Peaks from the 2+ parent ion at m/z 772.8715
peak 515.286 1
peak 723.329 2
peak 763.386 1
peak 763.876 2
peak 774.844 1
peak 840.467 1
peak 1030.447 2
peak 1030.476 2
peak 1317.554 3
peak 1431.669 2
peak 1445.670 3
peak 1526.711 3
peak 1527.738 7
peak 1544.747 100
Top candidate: VKTADGQEGYAYSR - 60%
Fragment ions: 1317.554 y12, 723.329 y13^2+, 1030.447 y9

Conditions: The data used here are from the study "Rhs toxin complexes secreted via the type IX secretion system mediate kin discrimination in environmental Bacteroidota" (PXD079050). The sample derives from Chryseobacterium nematophagum. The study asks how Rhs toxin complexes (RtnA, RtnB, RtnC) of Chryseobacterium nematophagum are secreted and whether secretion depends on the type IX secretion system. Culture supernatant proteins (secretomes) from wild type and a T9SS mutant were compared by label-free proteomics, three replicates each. Sample conditions: material: culture supernatant (secreted proteins); genotype: wild type; time: overnight culture; extract: TCA precipitation. Proteins were subjected to digestion with trypsin. These spectra were measured on timsTOF HT.